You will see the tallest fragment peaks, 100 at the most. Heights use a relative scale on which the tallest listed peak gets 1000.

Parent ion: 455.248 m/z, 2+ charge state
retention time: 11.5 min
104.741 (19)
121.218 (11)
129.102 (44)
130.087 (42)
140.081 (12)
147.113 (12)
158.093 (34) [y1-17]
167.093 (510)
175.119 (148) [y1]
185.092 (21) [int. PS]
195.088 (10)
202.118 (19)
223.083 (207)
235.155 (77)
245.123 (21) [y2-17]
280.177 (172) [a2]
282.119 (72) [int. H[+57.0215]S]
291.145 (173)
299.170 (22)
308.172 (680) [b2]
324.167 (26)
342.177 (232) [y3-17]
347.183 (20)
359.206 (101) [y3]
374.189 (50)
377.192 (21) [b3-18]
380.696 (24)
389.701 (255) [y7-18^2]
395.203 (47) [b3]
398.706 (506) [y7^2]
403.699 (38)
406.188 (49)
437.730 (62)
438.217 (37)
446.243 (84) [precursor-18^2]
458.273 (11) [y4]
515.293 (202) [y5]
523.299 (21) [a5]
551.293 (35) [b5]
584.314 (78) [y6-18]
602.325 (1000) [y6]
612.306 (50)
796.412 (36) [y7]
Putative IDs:
1. LH[+57.0215]SGVPSR - highly likely
Modified residues: carbamidomethylation on H2 | Elemental formula: C38H64N14O12 | Calculated monoisotopic mass: 908.4828 Da | Matched intensity: 71% | Backbone bonds with an ion: 6 of 7 | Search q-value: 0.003 | Order taken from the database: P6-S7

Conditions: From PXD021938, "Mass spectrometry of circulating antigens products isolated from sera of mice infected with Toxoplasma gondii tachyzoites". The sample: organism: Mus musculus infected with Toxoplasma gondii; material: serum; treatment: infection with T. gondii RH tachyzoites; time: 60 h post-infection; extract: immunoprecipitation with anti-ESA mouse serum, SDS-PAGE. For digestion, trypsin was used. The spectra were recorded on Q Exactive HF.